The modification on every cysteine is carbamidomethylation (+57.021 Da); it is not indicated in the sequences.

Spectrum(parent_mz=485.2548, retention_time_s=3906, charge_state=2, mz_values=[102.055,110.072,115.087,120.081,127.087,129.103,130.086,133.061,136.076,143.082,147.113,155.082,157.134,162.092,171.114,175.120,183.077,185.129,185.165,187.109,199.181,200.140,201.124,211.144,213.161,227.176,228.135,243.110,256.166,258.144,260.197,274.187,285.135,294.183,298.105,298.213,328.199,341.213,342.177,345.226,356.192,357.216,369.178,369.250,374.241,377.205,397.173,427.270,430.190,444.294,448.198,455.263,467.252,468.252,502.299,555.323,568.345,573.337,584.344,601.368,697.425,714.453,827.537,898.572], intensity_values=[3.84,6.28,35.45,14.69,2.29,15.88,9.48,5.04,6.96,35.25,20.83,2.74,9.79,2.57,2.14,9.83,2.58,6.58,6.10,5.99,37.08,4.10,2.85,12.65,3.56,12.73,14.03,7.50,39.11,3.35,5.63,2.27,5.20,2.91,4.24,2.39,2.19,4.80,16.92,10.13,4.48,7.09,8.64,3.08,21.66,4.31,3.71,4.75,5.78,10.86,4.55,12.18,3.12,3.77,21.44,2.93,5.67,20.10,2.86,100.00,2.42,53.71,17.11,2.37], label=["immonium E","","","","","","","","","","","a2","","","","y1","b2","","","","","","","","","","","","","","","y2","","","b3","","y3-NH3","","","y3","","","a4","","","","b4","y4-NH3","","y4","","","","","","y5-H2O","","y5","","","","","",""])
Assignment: (pyro)-QADVEVAVR 90%
Elemental formula: C41H68N12O15; Precursor error: +2.4 ppm; Intensity explained: 12%; Cleavages seen: 7 of 8; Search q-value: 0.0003
Looks chimeric with: AALIVQNLK (2+, m/z 485.31): b2 143.082, y1 147.113, b3 256.166, y2 260.197, b4 369.250, y3 374.241, y4 502.299, y5 601.368, y6 714.453, y7 827.537, y8 898.572

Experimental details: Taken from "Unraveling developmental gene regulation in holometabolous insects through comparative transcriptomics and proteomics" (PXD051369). The specimen is from Bombyx mori. The sample: material: whole animal; time: pupa, day 3 post-pupation; stage: pupa. Proteins were digested with trypsin. Mass spectrometer: Orbitrap Exploris 480. Fragmentation method: HCD.